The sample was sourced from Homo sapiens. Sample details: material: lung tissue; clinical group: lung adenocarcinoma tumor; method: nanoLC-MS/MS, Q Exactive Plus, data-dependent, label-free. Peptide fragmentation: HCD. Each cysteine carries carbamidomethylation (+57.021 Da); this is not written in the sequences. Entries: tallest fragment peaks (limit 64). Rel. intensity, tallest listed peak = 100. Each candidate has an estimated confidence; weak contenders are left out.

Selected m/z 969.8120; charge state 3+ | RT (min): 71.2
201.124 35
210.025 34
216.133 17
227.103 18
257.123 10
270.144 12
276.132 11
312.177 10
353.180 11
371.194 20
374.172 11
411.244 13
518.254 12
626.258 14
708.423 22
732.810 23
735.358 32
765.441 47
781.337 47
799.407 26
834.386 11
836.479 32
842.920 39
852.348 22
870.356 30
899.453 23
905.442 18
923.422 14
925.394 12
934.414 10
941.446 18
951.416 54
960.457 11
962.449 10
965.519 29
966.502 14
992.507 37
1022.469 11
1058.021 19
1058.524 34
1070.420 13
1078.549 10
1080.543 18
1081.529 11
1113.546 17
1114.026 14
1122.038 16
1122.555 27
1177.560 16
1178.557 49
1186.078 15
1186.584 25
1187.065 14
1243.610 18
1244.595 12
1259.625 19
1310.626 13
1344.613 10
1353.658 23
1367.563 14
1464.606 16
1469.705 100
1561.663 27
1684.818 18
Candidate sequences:
1. SLSTFQQMWISKPEYDEAGPSIVHR selected as M+1, probability 90%
Mods: none | Molecular formula: C130H196N34O40S | Monoisotopic mass: 2905.4069 Da | Stretches of unproven order: S1-L2, S3-T4, P13-E14, P20-I22, H24-R25
Ion assignments: 201.124 = b2; 216.133 = SK internal; 227.103 = PE internal; 257.123 = QQ internal; 270.144 = b3-H2O; 312.177 = y2; 371.194 = b4-H2O; 411.244 = y3; 518.254 = b5-H2O; 708.423 = y6; 735.358 = y13++; 765.441 = y7; 799.407 = y14++; 836.479 = y8; 842.920 = y15++; 899.453 = y16++; 905.442 = b15-NH3++; 923.422 = b8; 962.449 = b16-H2O++; 965.519 = y9; 992.507 = y17++; 1058.021 = y18++; 1058.524 = y18++ isotope; 1080.543 = y10; 1113.546 = y19-NH3++; 1122.038 = y19++; 1177.560 = y20-NH3++; 1186.078 = y20++; 1186.584 = y20++ isotope; 1243.610 = y11; 1259.625 = y21++; 1353.658 = y23++; 1469.705 = y13; 1684.818 = y15